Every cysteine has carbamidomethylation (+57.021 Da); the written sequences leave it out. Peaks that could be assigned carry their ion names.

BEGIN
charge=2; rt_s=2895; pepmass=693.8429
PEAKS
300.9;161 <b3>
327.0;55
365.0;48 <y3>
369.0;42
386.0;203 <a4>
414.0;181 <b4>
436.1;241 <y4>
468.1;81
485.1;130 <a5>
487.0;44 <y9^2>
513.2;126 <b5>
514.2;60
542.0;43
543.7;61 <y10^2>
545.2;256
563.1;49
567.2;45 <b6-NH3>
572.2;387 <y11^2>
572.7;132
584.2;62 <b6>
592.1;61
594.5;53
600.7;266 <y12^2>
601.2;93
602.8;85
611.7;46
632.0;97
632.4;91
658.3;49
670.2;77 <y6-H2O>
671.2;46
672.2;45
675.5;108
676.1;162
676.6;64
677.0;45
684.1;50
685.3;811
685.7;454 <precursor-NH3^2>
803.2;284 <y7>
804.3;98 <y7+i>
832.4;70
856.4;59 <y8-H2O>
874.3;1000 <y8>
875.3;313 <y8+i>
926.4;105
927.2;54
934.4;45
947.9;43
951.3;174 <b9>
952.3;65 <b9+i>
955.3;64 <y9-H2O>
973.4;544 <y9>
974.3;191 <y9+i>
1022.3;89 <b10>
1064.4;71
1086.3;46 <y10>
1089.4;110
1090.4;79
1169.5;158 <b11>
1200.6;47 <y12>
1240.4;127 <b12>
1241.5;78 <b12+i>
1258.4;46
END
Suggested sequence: WGGLVADHDAFAK, probability 99%
Modified residues: none
Calculated mass: 1385.6728 Da
Precursor error: -1.1 ppm
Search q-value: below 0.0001

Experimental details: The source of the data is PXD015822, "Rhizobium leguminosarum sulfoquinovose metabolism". The sample was prepared from Rhizobium cf. leguminosarum. Sample conditions: material: whole cell lysate; treatment: sulfoquinovose. enzyme=trypsin. MS instrument: LTQ Orbitrap Elite | fragmentation: CID. Low-resolution MS/MS; allow 0.5 m/z on fragment masses.